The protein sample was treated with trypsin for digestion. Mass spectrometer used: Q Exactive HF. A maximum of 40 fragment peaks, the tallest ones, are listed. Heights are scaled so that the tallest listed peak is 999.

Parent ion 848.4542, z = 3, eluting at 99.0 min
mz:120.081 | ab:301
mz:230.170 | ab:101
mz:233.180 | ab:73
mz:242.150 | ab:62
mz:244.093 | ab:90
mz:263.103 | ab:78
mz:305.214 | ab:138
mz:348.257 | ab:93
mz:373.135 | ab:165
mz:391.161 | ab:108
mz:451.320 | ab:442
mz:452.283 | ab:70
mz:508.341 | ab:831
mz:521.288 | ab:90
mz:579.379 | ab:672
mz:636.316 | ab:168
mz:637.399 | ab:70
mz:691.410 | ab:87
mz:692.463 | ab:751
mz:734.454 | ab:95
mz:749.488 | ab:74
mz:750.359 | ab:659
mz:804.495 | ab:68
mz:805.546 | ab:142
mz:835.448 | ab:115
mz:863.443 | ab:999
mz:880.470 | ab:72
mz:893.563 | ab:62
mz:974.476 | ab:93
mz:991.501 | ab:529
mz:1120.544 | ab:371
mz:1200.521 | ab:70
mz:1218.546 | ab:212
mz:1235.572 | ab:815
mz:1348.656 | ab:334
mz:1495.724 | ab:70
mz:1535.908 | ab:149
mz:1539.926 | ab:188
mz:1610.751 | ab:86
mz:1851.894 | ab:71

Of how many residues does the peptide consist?
A total of 17 residues.

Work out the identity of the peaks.
immonium F 120.081
internal LQ 242.150
internal DQ 244.093
internal FD 263.103
cleaved tag 305.214
internal QED 373.135
internal FDQ 391.161
y1 451.320
y2 508.341
b2 521.288
y3 579.379
b3 636.316
y4 692.463
b4 750.359
y5 805.546
a5 835.448
b5 863.443
b6-NH3 974.476
b6 991.501
b7 1120.544
b8-NH3 1218.546
b8 1235.572
b9 1348.656
b10 1495.724
b11 1610.751
b13 1851.894

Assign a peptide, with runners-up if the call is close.
  (tmtpro)-SEN(deam)NLQEDLFDQILAGK(tmtpro) 0.98